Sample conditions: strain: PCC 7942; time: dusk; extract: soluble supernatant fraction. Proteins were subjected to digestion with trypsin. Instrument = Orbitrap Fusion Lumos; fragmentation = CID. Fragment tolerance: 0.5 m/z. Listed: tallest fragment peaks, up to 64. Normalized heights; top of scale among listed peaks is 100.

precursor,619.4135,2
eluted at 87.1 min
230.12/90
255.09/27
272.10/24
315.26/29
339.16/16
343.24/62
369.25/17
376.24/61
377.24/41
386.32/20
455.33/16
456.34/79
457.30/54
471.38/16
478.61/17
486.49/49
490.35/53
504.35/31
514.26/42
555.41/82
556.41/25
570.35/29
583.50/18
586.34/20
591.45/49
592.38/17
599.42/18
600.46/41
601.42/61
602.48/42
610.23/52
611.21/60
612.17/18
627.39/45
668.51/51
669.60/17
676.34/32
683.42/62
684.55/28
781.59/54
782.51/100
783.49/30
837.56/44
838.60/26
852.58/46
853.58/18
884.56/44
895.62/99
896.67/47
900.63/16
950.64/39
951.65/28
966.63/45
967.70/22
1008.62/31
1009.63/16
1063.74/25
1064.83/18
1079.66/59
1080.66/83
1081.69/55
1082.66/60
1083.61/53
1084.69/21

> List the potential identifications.
[+229.1629]-LLVLLANPR
ID confidence: confident

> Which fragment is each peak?
- 782.51: y7
- 895.62: y8
- 555.41: b3
- 456.34: b2
- 343.24: b1
- 683.42: y6
- 781.59: b5
- 457.30: y4
- 610.23: p-H2O^2
- 668.51: b4
- 896.67: y8 iso1
- 852.58: b6
- 966.63: b7
- 783.49: y7 iso1
- 570.35: y5
- 315.26: a1
- 684.55: y6 iso1
- 255.09: y2-NH3
- 1063.74: b8
- 556.41: b3 iso1
- 272.10: y2
- 967.70: b7 iso1
- 386.32: y3
- 853.58: b6 iso1
- 1064.83: b8 iso1
- 369.25: y3-NH3
- 669.60: b4 iso1

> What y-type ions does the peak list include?
y2, y3, y4, y5, y6, y7 and y8.

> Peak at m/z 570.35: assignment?
At m/z 570.35: y5, corresponding to the last 5 residues (LANPR), charge 1+.